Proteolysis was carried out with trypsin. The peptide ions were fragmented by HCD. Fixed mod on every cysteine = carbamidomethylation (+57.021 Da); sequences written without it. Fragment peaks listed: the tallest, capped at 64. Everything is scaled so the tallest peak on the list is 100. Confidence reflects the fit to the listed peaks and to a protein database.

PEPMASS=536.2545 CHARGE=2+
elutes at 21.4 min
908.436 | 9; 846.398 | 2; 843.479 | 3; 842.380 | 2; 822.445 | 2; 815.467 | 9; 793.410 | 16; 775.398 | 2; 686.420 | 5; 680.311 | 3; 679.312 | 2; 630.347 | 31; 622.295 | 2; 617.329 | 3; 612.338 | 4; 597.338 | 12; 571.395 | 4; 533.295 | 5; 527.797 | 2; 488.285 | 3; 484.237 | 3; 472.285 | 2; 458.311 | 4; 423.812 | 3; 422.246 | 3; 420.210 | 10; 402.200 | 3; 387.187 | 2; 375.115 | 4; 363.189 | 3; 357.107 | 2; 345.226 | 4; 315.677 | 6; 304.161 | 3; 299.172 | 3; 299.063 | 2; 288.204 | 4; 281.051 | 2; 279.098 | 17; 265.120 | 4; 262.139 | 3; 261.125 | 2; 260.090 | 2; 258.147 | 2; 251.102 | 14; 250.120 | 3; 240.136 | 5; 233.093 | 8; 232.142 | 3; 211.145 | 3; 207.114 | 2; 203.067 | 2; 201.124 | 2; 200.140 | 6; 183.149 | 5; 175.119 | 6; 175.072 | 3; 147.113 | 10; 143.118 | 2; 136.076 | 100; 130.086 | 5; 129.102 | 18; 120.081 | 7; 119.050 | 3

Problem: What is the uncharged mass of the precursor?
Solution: By the relation M = (m/z − 1.00728) × 2, M is 1070.494 Da.

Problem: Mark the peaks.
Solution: 147.11 (y1 +K), 262.14 (y2 +D), 363.19 (y3 +T), 420.21 (y4 +G), 533.30 (y5 +I), 630.35 (y6 +P), 315.68 (y6^2), 793.41 (y7 +Y), 908.44 (y8 +D), 279.10 (b2 +YD), 129.10 (y1-H2O), 130.09 (y1-NH3), 402.20 (y4-H2O), 258.15 (y5-H2O^2), 612.34 (y6-H2O), 775.40 (y7-H2O), 251.10 (a2), 183.15 (internal PI-CO), 211.15 (internal PI), 261.13 (internal YP), 136.08 (Y immonium)

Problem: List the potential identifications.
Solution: YDYPIGTDK (confidence 99%)
Looks chimeric with: EKEDIILGR (2+, m/z 536.80): 175.12 (y1), 232.14 (y2), 345.23 (y3), 387.19 (b3), 458.31 (y4), 571.40 (y5), 686.42 (y6), 815.47 (y7)